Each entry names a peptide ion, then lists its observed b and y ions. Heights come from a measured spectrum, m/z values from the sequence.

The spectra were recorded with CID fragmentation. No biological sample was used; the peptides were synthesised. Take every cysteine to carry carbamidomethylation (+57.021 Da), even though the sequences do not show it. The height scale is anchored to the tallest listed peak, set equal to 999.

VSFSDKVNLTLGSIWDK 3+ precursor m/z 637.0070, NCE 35
187.108 30 b2
262.140 30 y2
409.724 100 y7++
421.208 20 b4
439.224 10 b8++
448.219 90 y3
460.248 70 y8++
495.766 100 b9++
516.790 20 y9++
536.235 60 b5
546.290 260 b10++
561.303 50 y4
573.811 20 y10++
602.832 290 b11++
623.346 20 y11++
631.343 20 b12++
648.335 120 y5
664.330 20 b6
674.859 40 b13++
687.393 40 y12++
705.357 999 y6
731.401 20 b14++
744.906 70 y13++
763.398 50 b7
788.422 110 y14++
818.441 290 y7
824.441 40 b15++
861.957 729 y15++
877.441 50 b8
881.954 130 b16++
905.473 220 y16++
919.488 110 y8
990.525 70 b9
1032.572 20 y9
1091.573 60 b10

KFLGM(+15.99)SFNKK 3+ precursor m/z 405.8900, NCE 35
147.113 51 y1
268.663 13 y4++
275.208 13 y2
276.171 13 b2
297.159 13 b5++
312.179 38 y5++
340.675 13 b6++
385.697 38 y6++
389.255 126 b3
414.208 63 y7++
446.276 51 b4
471.231 392 b8++
535.279 215 b9++
536.319 139 y4
544.284 999 y9++
593.312 25 b5
623.351 63 y5
680.344 13 b6
827.412 25 b7

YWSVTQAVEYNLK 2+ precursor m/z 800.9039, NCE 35
260.197 20 y2
350.150 300 b2
374.240 110 y3
437.182 70 b3
533.282 10 y9++
536.250 30 b4
537.303 310 y4
626.333 20 y11++
637.298 50 b5
666.346 559 y5
719.372 60 y12++
765.414 470 y6
836.394 569 b7
935.462 150 b8
964.510 330 y8
1064.505 110 b9
1065.557 879 y9
1164.626 210 y10
1227.568 80 b10
1251.658 999 y11
1341.611 40 b11
1437.737 20 y12
1454.695 70 b12

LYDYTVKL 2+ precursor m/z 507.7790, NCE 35
260.197 80 y2
277.155 240 b2
359.265 30 y3
392.182 110 b3
442.232 50 b7++
451.237 30 y7++
460.313 80 y4
555.245 30 b4
623.376 130 y5
656.293 20 b5
738.403 999 y6
755.361 210 b6
883.456 100 b7
901.467 110 y7

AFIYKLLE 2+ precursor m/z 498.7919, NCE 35
148.060 30 y1
219.113 350 b2
261.145 50 y2
312.181 10 b5++
332.197 180 b3
333.197 30 y5++
368.723 20 b6++
374.229 10 y3
389.739 190 y6++
425.265 70 b7++
463.273 140 y7++
623.355 100 b5
665.387 569 y5
736.439 70 b6
778.471 999 y6
849.523 260 b7